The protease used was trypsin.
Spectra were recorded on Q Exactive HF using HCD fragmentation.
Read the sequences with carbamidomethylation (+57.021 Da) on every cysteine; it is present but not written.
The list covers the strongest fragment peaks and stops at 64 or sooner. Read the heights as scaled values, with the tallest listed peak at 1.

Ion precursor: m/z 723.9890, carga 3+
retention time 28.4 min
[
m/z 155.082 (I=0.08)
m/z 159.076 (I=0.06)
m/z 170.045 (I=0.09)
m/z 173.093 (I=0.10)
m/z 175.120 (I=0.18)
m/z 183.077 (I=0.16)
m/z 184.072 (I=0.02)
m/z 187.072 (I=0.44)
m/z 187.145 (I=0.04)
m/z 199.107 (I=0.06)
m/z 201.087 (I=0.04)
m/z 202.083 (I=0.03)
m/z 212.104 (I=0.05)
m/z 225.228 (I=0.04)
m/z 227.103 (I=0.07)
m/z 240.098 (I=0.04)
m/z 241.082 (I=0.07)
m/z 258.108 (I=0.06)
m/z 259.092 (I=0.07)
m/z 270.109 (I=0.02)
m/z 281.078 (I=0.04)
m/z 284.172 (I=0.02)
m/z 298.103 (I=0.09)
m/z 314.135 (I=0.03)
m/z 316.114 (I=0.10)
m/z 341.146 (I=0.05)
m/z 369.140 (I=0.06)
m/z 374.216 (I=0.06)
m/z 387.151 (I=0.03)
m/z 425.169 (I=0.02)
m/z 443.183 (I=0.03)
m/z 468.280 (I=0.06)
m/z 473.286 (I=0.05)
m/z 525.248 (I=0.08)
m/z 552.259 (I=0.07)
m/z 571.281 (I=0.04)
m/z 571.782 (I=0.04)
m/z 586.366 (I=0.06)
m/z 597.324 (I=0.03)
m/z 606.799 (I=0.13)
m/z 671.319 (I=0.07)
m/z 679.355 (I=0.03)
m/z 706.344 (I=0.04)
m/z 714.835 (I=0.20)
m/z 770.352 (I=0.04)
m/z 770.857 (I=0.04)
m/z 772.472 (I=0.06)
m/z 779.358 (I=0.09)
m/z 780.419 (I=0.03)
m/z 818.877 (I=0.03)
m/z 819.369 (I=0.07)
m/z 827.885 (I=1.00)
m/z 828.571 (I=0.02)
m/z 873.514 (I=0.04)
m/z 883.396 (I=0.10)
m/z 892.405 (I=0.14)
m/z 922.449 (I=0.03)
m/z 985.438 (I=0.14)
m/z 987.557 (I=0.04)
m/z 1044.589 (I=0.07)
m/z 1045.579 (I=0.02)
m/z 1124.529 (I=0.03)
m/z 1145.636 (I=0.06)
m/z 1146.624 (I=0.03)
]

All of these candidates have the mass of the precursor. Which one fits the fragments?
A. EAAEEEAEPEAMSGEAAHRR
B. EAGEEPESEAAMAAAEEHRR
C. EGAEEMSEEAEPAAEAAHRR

B. Totals of matched b and y ions: 4 for A, 14 for B and 7 for C.

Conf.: 99%
Interpreted peaks: int(GE-CO) 159.076, a2 173.093, y1 175.120, b2-H2O 183.077, int(GE) 187.072, int(EP-CO) 199.107, b2 201.087, int(EP) 227.103, b3-H2O 240.098, int(EE-H2O) 241.082, b3 258.108, int(EE) 259.092, int(GEE-H2O) 298.103, int(PES) 314.135, int(GEE) 316.114, b4-H2O 369.140, b4 387.151, y3 468.280, y10^2 571.281, y10^2 iso1 571.782, y4 597.324, y11^2 606.799, y12^2 671.319, y13^2 714.835, y14-H2O^2 770.352, y14-H2O^2 iso1 770.857, y14^2 779.358, y15-H2O^2 818.877, y15-NH3^2 819.369, y15^2 827.885, y16-H2O^2 883.396, y16^2 892.405, y8-NH3 922.449, y18^2 985.438, y10-NH3 1124.529